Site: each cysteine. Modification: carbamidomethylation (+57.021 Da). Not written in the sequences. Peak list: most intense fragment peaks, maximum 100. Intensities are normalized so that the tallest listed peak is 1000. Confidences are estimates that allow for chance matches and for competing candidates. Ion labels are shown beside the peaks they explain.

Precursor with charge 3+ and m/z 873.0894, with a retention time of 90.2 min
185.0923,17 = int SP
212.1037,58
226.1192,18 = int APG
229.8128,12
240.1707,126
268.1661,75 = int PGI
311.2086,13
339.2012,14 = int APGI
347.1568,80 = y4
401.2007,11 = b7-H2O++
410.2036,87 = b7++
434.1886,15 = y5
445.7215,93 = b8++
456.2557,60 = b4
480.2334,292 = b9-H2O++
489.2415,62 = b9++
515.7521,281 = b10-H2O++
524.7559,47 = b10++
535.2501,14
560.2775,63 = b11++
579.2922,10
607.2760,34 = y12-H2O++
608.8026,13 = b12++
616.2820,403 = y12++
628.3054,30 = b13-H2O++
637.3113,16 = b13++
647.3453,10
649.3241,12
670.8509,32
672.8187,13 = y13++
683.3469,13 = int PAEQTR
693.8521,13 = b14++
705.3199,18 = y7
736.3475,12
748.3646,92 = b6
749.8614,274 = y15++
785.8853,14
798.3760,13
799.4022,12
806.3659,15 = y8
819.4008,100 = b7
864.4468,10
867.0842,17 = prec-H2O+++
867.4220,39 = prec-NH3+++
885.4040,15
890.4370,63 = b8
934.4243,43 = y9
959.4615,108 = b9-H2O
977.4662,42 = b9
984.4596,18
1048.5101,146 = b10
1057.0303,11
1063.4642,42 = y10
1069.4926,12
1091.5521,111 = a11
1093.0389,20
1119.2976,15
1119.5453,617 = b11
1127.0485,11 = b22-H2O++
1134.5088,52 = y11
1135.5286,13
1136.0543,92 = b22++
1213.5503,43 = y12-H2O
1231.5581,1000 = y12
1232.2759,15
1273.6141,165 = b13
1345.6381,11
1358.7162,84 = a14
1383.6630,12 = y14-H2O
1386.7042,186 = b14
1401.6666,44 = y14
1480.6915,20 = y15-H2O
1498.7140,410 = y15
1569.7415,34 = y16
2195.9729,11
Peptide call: RIADYEAASAAPGIPAEQTRDSPSGS (prob. 99%)
Formula: C109H173N33O42; Theoretical neutral mass: 2616.2416 Da; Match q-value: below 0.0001; Protein: Mitochondrial import inner membrane translocase subunit Tim10 B (Timm10b, Q9WV96); Position in protein: 75-100; Stretches of unproven order: R1-D4, Y5-E6, R20-D21, P23-S26

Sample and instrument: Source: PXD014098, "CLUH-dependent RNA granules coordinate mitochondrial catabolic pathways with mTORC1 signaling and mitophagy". The sample analysed here came from Mus musculus. Sample conditions: material: primary hepatocytes; genotype: liver-specific Cluh knockout. Proteolytic enzyme: trypsin. The instrument in this experiment was Q Exactive; ions were fragmented by HCD.